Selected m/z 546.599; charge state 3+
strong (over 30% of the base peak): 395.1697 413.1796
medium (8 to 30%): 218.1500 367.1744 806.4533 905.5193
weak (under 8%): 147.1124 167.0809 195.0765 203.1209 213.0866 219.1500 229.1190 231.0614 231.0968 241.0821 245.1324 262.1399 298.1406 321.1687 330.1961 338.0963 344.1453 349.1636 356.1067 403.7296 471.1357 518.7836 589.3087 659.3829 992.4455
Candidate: EEDDLMVFGLRN[+0.9840]AK - probable, 85%
Molecular formula: C70H112N18O25S; Calculated mass: 1636.7767 Da; Bonds covered: 6 of 13
Fragment annotation:
y7	806.4533
y8	905.5193
y2	218.1500
b2-18	241.0821
y1	147.1124
int. DDL	344.1453
y7^2	403.7296
y6	659.3829
b4-18	471.1357
a2	231.0968
y9^2	518.7836
b3-18	356.1067
y6^2	330.1961

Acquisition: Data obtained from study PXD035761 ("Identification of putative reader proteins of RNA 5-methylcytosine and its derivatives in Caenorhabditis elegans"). Species: Caenorhabditis elegans. The digestion used trypsin. The instrument was Q Exactive. Multiply charged fragments may be listed at their singly charged m/z, since the data were charge-deconvoluted.